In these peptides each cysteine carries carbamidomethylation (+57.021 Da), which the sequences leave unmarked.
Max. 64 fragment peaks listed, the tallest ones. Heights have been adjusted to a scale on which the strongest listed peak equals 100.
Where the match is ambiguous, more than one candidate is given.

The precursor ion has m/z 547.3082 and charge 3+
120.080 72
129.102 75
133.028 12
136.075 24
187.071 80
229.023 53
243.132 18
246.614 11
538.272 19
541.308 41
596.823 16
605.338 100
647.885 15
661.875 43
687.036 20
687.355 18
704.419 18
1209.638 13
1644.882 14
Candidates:
- KNVASPSRIQQIIEG, probability 90%
Monoisotopic mass: 1638.9053 Da; Error: -1.6 ppm; Explained intensity: 50%; Backbone bonds with an ion: 4 of 14; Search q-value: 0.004; Source protein: Dynamin-like GTPase OPA1, mitochondrial (OPA1, O60313); Protein positions: 474-488
Assigned peaks: y6 = 687.36 | b10 2+ = 541.31 | b11 2+ +Q = 605.34 | b12 2+ +I = 661.88 | y2-H2O = 187.07 | y11-H2O = 1209.64 | b11-NH3 2+ = 596.82 | IE internal = 243.13

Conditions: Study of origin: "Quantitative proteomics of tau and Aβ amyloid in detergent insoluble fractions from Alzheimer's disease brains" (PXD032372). The sample comes from Homo sapiens. Sarkosyl-insoluble pellets from frontal cortex of Alzheimer's disease brains were analysed by quantitative proteomics to measure amyloid-beta and tau peptides and their modifications. All runs are from AD brains; there is no control group. The sample: material: frontal cortex; clinical group: Alzheimer's disease. The protein sample was treated with Lys-N for digestion. Which instrument and fragmentation? Orbitrap Eclipse and HCD.